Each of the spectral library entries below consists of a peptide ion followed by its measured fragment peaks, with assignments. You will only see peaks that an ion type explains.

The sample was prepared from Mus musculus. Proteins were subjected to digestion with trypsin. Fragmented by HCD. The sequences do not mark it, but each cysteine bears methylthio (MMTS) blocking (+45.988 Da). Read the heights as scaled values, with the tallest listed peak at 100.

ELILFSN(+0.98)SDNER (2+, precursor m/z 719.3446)
(1195.5604,17) y10
(1082.4757,71) y9
(1064.4612,2) y9-H2O
(969.3914,100) y8
(951.3792,5) y8-H2O
(822.3226,69) y7
(805.3024,2) y7-NH3
(804.3133,3) y7-H2O
(735.2901,15) y6
(620.2635,21) y5
(533.2346,3) y4
(485.1983,3) y8++
(469.3014,4) b4
(451.2912,4) b4-H2O
(441.3078,2) a4
(418.2046,12) y3
(356.2179,35) b3
(338.2072,15) b3-H2O
(328.2226,2) a3
(304.1609,2) y2
(261.1597,4) int LF
(244.0929,2) int NE
(243.1339,73) b2
(235.1076,2) int FS
(233.1649,5) int LF-CO
(227.1754,10) int LI
(225.1233,8) b2-H2O
(216.0978,1) int NE-CO
(215.1390,35) a2
(199.1805,11) int LI-CO
(175.1190,10) y1
ID confidence: 99%

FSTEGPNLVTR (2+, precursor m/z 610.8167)
(1073.5582,21) y10
(1055.5498,3) y10-H2O
(986.5265,40) y9
(968.5173,2) y9-H2O
(885.4787,42) y8
(867.4681,4) y8-H2O
(756.4359,100) y7
(739.4086,2) y7-NH3
(699.4145,46) y6
(602.3630,4) y5
(602.3041,2) prec-NH3++
(537.2835,1) y10++
(528.2784,2) y10-H2O++
(493.7665,4) y9++
(488.3189,5) y4
(484.7614,24) y9-H2O++
(465.2014,1) b4
(447.1879,3) b4-H2O
(443.2431,2) y8++
(437.2039,1) a4
(378.7216,8) y7++
(375.2350,14) y3
(375.1504,1) int STEG
(350.2111,8) y6++
(341.6974,1) y6-NH3++
(336.1539,2) b3
(318.1451,16) b3-H2O
(288.1192,4) int TEG
(276.1667,11) y2
(270.1084,5) int TEG-H2O
(235.1076,13) b2
(231.0976,9) int TE
(217.0970,9) b2-H2O
(213.0870,5) int TE-H2O
(212.1027,1) int PN
(207.1128,19) a2
(203.1027,8) int TE-CO
(189.0871,3) int ST
(187.0714,1) int EG
(175.1190,5) y1
(171.0766,3) int ST-H2O
(161.0924,1) int ST-CO
ID confidence: 99%

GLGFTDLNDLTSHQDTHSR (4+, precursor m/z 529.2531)
(1068.4808,48) y9
(967.4334,39) y8
(880.4012,33) y7
(870.3989,72) y15++
(861.8881,16) y15-NH3++
(819.8731,85) y14++
(811.3616,8) y14-NH3++
(762.3620,74) y13++
(753.8492,17) y13-NH3++
(753.3596,8) y13-H2O++
(743.3425,50) y6
(705.8203,100) y12++
(697.3091,28) y12-NH3++
(696.8152,9) y12-H2O++
(648.7996,63) y11++
(615.2824,22) y5
(582.2855,7) y10-H2O++
(573.2692,15) b6-H2O
(534.7435,74) y9++
(500.2580,45) y4
(484.2187,32) y8++
(440.7041,41) y7++
(421.1724,7) int GFTD
(399.2097,15) y3
(343.1610,27) int DLN
(306.1437,10) int GFT
(262.1502,21) y2
(250.6320,16) y4++
(228.1338,55) b3
(175.1186,17) y1
(171.1126,53) b2
ID confidence: 99%